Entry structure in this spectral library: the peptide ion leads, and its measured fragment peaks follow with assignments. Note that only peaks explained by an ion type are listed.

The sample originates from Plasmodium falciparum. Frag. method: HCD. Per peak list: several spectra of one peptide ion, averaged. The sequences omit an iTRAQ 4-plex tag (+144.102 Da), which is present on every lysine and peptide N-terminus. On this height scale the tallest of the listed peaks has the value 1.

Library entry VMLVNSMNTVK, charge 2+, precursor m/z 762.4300
(937.493 0.15) [y7]|(823.443 0.09) [y6]|(736.415 0.08) [y5]|(632.330 0.06) [y10-NH3²⁺]|(605.370 0.12) [y4]|
(587.368 0.13) [b4]|(491.331 0.12) [y3]|(488.306 0.21) [b3]|(460.305 0.13) [a3]|(390.283 0.31) [y2]|
(375.219 0.15) [b2]|(291.215 1.00) [y1]|(244.176 0.11) [b1]|(145.107 0.22) [intact tag]
Reliability: 0.99

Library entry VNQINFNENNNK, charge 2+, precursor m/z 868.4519
(1250.634 0.08) [y9]|(1137.547 0.20) [y8]|(1120.518 0.14) [y8-NH3]|(1023.503 0.08) [y7]|(876.435 0.13) [y6]|
(860.478 0.08) [b6]|(859.944 0.13) [p-NH3²⁺]|(762.392 0.09) [y5]|(713.411 0.12) [b5]|(633.346 0.18) [y4]|
(599.367 0.19) [b4]|(519.298 0.11) [y3]|(486.282 0.66) [b3]|(458.287 0.21) [a3]|(405.260 0.29) [y2]|
(388.233 0.08) [y2-NH3]|(358.222 0.15) [b2]|(343.138 0.09) [internal NNN]|(291.216 1.00) [y1]|(244.178 0.15) [b1]|
(216.183 0.12) [a1]|(145.109 0.56) [intact tag]
Reliability: 0.99